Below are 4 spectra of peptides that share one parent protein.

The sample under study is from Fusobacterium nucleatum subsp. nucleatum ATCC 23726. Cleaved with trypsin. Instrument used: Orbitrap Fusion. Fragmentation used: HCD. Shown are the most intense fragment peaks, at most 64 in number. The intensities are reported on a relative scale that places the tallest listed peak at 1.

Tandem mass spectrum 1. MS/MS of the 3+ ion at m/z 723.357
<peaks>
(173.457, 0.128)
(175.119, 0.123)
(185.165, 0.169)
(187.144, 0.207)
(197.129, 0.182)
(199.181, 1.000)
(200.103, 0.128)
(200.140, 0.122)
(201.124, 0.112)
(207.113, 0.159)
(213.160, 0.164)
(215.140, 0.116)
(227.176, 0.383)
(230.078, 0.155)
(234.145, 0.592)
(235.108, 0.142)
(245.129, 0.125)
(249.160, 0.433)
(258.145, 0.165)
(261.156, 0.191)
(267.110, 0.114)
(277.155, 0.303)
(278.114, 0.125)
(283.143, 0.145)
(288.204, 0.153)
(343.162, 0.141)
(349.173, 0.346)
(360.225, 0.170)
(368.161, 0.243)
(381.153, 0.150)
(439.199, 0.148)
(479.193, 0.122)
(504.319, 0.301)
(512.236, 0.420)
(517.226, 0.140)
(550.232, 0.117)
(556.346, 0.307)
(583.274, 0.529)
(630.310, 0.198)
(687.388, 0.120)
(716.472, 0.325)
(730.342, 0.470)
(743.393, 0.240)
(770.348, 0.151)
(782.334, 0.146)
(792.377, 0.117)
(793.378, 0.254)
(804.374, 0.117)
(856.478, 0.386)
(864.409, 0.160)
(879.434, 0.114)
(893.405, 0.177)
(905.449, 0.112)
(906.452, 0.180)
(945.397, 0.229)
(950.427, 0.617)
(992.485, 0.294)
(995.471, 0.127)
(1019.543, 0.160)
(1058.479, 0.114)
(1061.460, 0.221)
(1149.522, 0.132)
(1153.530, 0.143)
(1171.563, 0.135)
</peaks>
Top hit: IIGDKTDLYAQGYFAYDSK
Confidence in the match: firm, 99%
Also possible: none found
Fragment annotation:
| m/z | ion |
|---|---|
| 234.145 | y2 |
| 349.173 | y3 |
| 512.236 | y4 |
| 583.274 | y5 |
| 730.342 | y6 |
| 893.405 | y7 |
| 950.427 | y8 |
| 1149.522 | y10 |
| 227.176 | b2 |
| 743.393 | b7 |
| 856.478 | b8 |
| 1019.543 | b9 |
| 1061.460 | y9-NH3 |
| 199.181 | a2 |
| 368.161 | int GYF |
| 439.199 | int GYFA |

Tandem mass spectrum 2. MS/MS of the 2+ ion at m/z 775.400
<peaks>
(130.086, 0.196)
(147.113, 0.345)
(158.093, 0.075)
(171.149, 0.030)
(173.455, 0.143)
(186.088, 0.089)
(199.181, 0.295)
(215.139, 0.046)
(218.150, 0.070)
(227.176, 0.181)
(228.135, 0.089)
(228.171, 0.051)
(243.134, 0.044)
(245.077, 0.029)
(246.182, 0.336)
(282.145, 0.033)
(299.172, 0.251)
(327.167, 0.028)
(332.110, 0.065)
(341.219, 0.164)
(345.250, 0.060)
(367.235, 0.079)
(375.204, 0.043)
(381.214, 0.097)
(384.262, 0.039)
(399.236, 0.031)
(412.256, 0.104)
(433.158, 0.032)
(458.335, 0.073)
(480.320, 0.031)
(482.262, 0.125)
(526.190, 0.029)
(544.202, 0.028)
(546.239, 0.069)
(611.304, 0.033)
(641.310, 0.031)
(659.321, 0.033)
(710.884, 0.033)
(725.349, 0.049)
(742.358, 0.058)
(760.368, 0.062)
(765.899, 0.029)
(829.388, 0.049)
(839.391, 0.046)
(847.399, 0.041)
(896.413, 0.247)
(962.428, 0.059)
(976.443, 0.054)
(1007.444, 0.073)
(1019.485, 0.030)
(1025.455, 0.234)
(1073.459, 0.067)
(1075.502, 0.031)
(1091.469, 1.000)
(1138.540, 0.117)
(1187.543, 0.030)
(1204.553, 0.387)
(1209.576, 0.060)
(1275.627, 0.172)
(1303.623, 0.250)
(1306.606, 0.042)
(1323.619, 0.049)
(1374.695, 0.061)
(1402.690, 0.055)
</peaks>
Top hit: ILNALEGNNETYAK
Confidence in the match: firm, 99%
Also possible: none found
Fragment annotation:
| m/z | ion |
|---|---|
| 147.113 | y1 |
| 218.150 | y2 |
| 381.214 | y3 |
| 482.262 | y4 |
| 611.304 | y5 |
| 725.349 | y6 |
| 839.391 | y7 |
| 896.413 | y8 |
| 1025.455 | y9 |
| 1138.540 | y10 |
| 1209.576 | y11 |
| 1323.619 | y12 |
| 227.176 | b2 |
| 341.219 | b3 |
| 412.256 | b4 |
| 130.086 | y1-NH3 |
| 1007.444 | y9-H2O |
| 199.181 | a2 |
| 384.262 | a4 |
| 299.172 | int LNA |
Apparently also in the isolation window: EIREMTSEDLVVK/2 at m/z 774.90, with b2 243.134, y2 246.182, y3 345.250, b3 399.236, y4 458.335, b5 659.321, b6 760.368, b7 847.399, b8 976.443, b9 1091.469, b10 1204.553, b11 1303.623, b12 1402.690

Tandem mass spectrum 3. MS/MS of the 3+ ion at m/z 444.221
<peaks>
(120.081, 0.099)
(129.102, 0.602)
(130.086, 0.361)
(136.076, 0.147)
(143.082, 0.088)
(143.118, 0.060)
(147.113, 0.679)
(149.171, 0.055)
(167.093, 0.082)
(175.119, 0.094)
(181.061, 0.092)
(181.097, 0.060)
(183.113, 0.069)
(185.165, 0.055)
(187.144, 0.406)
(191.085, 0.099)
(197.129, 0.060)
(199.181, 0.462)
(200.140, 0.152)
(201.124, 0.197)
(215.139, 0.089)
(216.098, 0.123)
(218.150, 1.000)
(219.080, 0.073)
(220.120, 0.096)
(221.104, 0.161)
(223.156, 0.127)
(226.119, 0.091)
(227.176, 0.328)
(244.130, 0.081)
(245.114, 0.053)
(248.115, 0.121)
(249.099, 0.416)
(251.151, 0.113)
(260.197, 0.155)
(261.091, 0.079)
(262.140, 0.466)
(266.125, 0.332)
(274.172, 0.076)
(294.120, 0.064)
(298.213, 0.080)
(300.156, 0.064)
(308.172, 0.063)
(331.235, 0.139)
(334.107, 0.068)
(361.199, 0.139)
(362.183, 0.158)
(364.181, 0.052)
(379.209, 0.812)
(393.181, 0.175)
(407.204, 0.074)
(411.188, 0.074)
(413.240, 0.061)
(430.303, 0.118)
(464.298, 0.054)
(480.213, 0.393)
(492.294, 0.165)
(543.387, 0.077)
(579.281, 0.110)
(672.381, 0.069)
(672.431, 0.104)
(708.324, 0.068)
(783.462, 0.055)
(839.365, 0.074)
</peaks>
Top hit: IQHIMEVSMDK
Confidence in the match: firm, 99%
Also possible: none found
Fragment annotation:
| m/z | ion |
|---|---|
| 147.113 | y1 |
| 262.140 | y2 |
| 393.181 | y3 |
| 480.213 | y4 |
| 579.281 | y5 |
| 708.324 | y6 |
| 839.365 | y7 |
| 379.209 | b3 |
| 492.294 | b4 |
| 129.102 | y1-H2O |
| 130.086 | y1-NH3 |
| 244.130 | y2-H2O |
| 245.114 | y2-NH3 |
| 361.199 | b3-H2O |
| 362.183 | b3-NH3 |
| 464.298 | a4 |
| 334.107 | int SMD |

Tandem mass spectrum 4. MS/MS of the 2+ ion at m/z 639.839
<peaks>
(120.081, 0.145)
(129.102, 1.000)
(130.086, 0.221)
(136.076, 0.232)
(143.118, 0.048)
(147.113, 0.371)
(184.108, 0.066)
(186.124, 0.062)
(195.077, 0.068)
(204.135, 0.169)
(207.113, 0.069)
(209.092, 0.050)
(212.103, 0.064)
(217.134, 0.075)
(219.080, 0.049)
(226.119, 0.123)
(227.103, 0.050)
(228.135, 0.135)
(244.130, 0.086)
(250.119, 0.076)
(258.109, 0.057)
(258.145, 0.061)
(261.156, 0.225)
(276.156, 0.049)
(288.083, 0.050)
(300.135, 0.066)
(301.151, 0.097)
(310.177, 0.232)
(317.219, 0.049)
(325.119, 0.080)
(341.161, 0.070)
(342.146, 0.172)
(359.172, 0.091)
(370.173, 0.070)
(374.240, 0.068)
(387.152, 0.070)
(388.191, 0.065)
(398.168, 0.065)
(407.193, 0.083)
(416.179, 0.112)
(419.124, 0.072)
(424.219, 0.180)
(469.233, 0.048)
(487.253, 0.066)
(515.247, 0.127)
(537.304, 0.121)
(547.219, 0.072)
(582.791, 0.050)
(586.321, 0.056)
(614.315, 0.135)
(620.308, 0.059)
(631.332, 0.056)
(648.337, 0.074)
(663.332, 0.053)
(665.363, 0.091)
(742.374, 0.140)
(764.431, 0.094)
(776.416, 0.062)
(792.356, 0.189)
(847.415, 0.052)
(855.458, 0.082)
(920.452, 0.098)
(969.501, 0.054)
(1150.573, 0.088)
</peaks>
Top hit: KGDDVVQLNYK
Confidence in the match: firm, 99%
Also possible: none found
Fragment annotation:
| m/z | ion |
|---|---|
| 147.113 | y1 |
| 310.177 | y2 |
| 424.219 | y3 |
| 537.304 | y4 |
| 665.363 | y5 |
| 764.431 | y6 |
| 1150.573 | y10 |
| 186.124 | b2 |
| 301.151 | b3 |
| 416.179 | b4 |
| 515.247 | b5 |
| 614.315 | b6 |
| 742.374 | b7 |
| 855.458 | b8 |
| 969.501 | b9 |
| 129.102 | y1-H2O |
| 130.086 | y1-NH3 |
| 407.193 | y3-NH3 |
| 648.337 | y5-NH3 |
| 398.168 | b4-H2O |
| 487.253 | a5 |
| 586.321 | a6 |
| 631.332 | prec-NH3^2 |
| 288.083 | int GDD |
| 387.152 | int GDDV |
| 136.076 | Imm-Y |
Apparently also in the isolation window: NPFKGDMDINK/2 at m/z 639.81, with b2 212.103, y2 261.156, b3 359.172, y3 374.240, y5 620.308, y7 792.356, y8 920.452

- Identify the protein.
  Pyruvate synthase (nifJ, D5RDA3).

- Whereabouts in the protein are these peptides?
  IIGDKTDLYAQGYFAYDSK (441-459), KGDDVVQLNYK (594-604), IQHIMEVSMDK (904-914), ILNALEGNNETYAK (943-956).

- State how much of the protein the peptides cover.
  That is 55 of 1190 residues, so 5%.